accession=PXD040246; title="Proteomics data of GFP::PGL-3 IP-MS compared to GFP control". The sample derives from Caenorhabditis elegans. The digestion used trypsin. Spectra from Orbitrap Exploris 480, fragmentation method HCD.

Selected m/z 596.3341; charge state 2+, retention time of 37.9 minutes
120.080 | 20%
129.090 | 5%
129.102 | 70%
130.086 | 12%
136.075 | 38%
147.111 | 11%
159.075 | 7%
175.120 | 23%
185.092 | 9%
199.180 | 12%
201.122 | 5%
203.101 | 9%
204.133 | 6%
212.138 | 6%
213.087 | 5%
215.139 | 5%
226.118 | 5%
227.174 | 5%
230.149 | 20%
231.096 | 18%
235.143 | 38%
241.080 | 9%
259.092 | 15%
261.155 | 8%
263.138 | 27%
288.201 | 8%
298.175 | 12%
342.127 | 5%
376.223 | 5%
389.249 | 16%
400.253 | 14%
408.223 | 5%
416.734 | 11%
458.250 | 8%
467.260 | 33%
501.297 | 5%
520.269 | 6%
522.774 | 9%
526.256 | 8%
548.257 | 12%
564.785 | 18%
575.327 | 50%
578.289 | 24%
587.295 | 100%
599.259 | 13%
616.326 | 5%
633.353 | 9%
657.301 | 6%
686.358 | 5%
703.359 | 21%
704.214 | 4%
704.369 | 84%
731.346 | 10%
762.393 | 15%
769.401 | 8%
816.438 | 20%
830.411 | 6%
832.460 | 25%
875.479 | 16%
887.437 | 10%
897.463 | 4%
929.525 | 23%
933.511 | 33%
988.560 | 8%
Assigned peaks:
147.111 → y1
204.133 → y2
400.253 → y4
501.297 → y5
616.326 → y6
703.359 → y7
816.438 → y8
929.525 → y9
263.138 → b2
376.223 → b3
129.102 → y1-H2O
130.086 → y1-NH3
235.143 → a2
298.175 → internal TPV
136.075 → imm Y
Ranking:
  YVILSDTPVGK, probability 0.99
Modified residues: none
Elemental formula: C55H90N12O17
Calculated monoisotopic mass: 1190.6547 Da
Protein: Dual specificity tyrosine-phosphorylation-regulated kinase mbk-1 (mbk-1, Q8WQL7)
Protein positions: 326-336
Species: Caenorhabditis elegans
Measured neutral mass: 1190.654 Da
Order not shown by the fragments: Y1-V2, P8-V9